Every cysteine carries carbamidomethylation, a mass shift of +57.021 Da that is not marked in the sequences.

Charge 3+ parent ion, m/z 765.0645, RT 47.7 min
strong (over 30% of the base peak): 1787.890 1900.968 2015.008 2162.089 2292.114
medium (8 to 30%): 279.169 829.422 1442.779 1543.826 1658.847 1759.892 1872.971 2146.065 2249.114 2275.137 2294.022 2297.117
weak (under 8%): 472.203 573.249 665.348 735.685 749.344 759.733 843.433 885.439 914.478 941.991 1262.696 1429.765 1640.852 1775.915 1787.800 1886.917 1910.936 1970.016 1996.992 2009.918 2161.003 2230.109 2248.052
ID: MNKVELQAKADTLTDEINFL
Probability correct: 0.99
Alternative assignments: none found
Modifications: none; Calculated mass: 2292.1671 Da; Precursor mass error: +2.0 ppm; Explained intensity: 66%; Cleavages seen: 10 of 19
Matched peaks: y2 = 279.169, int. DEIN = 472.203, b12^2 = 665.348, b7 = 843.433, b16-H2O^2 = 885.439, b8 = 914.478, b17-H2O^2 = 941.991, b13 = 1442.779, b14 = 1543.826, b15-H2O = 1640.852, b15 = 1658.847, a16 = 1759.892, b16 = 1787.890, a17 = 1872.971, b17 = 1900.968, b18-H2O = 1996.992, b18 = 2015.008, b19 = 2162.089

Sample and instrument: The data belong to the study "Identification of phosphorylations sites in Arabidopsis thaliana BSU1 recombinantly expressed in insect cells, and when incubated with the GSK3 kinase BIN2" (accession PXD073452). Derived from Arabidopsis thaliana. For digestion, chymotrypsin was used.